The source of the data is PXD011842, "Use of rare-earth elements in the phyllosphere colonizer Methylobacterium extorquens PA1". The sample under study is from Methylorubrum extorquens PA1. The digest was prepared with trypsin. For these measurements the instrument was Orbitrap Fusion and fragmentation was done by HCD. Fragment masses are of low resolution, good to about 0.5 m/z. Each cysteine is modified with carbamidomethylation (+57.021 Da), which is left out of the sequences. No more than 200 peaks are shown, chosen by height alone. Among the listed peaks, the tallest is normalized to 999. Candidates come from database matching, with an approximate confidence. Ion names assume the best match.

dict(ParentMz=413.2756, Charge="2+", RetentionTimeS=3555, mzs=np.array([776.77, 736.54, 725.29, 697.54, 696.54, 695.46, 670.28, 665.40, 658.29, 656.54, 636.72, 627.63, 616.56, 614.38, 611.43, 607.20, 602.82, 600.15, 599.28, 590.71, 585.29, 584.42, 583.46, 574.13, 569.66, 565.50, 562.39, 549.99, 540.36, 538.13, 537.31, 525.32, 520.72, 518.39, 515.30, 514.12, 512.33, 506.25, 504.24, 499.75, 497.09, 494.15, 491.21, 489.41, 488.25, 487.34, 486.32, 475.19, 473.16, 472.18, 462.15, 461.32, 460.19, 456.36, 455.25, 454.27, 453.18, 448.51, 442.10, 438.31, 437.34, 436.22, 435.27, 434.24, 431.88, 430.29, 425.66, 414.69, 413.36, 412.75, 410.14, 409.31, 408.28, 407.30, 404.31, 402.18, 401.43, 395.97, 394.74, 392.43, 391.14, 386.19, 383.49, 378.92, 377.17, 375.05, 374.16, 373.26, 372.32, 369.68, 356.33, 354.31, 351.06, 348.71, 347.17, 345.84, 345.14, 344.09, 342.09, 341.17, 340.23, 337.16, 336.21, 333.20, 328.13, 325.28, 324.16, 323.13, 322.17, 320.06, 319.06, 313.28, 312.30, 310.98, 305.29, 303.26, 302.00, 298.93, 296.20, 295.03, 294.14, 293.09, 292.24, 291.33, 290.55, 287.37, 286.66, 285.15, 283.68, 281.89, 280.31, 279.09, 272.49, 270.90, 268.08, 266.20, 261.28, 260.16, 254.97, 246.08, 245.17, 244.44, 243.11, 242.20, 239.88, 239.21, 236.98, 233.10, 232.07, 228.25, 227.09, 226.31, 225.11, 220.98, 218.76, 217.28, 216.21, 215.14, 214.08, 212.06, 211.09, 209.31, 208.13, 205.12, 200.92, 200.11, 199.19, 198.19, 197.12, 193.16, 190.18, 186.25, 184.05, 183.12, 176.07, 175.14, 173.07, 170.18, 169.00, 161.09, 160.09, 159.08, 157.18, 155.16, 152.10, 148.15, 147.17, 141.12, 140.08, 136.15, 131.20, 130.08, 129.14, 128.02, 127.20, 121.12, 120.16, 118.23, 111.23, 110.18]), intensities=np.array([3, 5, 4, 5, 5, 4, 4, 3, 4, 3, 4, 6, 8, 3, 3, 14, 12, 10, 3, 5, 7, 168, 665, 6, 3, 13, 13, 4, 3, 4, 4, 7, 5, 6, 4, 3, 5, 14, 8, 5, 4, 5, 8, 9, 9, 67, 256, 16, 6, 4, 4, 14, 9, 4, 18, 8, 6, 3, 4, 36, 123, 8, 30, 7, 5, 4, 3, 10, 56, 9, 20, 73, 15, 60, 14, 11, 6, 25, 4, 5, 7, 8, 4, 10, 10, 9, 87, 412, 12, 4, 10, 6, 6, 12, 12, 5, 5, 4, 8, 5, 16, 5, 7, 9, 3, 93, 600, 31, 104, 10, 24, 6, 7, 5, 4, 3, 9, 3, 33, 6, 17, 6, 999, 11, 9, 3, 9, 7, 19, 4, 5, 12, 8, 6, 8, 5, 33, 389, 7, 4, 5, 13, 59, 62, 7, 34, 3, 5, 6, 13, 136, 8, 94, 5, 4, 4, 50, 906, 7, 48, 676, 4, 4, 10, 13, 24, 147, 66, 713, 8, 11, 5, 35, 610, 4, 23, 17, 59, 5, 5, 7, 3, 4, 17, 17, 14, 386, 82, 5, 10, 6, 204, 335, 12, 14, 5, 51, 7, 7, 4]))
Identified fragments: [(129.14, "y1-H2O"), (147.17, "y1"), (215.14, "a2"), (225.11, "b2-H2O"), (242.20, "y2-H2O"), (260.16, "y2"), (292.24, "y5^2"), (322.17, "b3-H2O"), (373.26, "y3"), (374.16, "y3 M+1"), (435.27, "b4-H2O"), (436.22, "b4-H2O M+1"), (486.32, "y4"), (487.34, "y4 M+1"), (583.46, "y5"), (584.42, "y5 M+1")]
Peptide call: ELPIIIK (confident)
Theoretical neutral mass: 824.5371 Da
Cleavages seen: 5 of 6
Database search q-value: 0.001
Protein: Translation initiation factor IF-2 (infB, A0A2N9AQR3)
Position in protein: 788-794